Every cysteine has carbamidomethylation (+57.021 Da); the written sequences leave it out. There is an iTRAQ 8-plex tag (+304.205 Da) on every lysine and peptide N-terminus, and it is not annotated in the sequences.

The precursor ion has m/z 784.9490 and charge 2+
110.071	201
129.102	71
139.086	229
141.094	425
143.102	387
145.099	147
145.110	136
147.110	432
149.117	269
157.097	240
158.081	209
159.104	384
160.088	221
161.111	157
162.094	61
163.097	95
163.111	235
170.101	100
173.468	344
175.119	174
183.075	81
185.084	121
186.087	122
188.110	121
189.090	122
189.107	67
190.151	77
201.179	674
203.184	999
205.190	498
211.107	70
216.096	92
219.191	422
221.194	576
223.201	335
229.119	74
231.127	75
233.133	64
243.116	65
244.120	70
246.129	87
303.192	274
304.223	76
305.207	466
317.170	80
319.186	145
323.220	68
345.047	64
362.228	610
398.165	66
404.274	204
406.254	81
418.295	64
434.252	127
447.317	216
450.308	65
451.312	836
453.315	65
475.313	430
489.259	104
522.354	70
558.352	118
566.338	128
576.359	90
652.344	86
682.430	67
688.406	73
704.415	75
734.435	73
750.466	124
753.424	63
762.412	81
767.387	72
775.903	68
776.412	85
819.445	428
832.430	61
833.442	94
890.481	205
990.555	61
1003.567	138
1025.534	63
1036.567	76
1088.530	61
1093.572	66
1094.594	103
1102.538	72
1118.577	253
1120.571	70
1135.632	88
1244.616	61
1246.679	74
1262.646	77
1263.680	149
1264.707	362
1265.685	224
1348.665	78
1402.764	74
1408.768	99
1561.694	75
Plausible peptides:
1. GITQDALDK - 99%
Elemental formula: C54[13C]14H117N17[15N]2O22 | Theoretical neutral mass: 1567.9031 Da | Error: -12.5 ppm | Explained intensity: 24% | Neutral mass: 1567.883 Da | Residues whose order the peaks leave open: none
Ions assigned:
- y(1), 451.31
- y(2), 566.34
- y(4), 750.47
- y(7), 1094.59
- b(1), 362.23
- b(2), 475.31
- b(3), 576.36
- b(4), 704.42
- b(5), 819.45
- b(6), 890.48
- b(7), 1003.57
- b(8), 1118.58
- b(3)-H2O, 558.35
- a(2), 447.32
- cleaved tag, 305.21

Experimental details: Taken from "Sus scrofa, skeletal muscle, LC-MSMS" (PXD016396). Sample origin: Sus scrofa domesticus. Sample details: run type: fraction series; strain: Duroc x Landrace x Large White crossbred; material: longissimus dorsi skeletal muscle; multiplexed diets: control (1.31% lysine), lysine deficiency (0.83% lysine), lysine rescue, pooled reference; fraction: 8. Proteins were cut into peptides with trypsin. Instrument: Orbitrap Fusion; fragmentation: HCD.